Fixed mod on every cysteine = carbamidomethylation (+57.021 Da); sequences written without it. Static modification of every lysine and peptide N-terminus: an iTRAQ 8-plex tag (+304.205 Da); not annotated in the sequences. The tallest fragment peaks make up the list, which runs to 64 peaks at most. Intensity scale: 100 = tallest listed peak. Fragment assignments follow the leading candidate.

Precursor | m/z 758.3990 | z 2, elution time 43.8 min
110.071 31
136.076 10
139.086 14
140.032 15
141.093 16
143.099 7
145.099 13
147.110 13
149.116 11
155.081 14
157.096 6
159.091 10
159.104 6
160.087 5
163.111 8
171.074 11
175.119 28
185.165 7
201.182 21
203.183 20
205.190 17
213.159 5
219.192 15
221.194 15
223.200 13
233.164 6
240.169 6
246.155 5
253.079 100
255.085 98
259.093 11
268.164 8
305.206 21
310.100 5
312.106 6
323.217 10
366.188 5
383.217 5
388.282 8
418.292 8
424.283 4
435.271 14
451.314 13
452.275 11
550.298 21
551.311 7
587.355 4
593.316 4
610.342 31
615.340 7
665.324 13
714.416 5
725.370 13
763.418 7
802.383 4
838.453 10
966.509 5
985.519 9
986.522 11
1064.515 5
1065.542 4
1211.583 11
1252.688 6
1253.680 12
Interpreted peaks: immonium H 110.07; immonium Y 136.08; y1 175.12; a1 424.28; y3 435.27; y4 550.30; a2 587.36; b2 615.34; y5 665.32; b3 714.42; y6 802.38; y8 1064.52
Best hit: FYVHN(+0.98)DIFR (0.95)
Modified residues: deamidation on N5
Molecular formula: C65[13C]7H102N17[15N]O18
Precursor error: +0.6 ppm
Matched intensity: 17%
Bond coverage: 7 of 8
Protein's organism: Penaeus vannamei
Stretches of unproven order: I7-F8

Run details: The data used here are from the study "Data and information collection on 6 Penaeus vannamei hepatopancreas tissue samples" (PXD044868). The sample under study is from Penaeus vannamei. Recorded for this sample: material: hepatopancreas; treatment: white spot syndrome virus infection; time: 12 h post infection. Enzyme: trypsin. MS used: Q Exactive HF.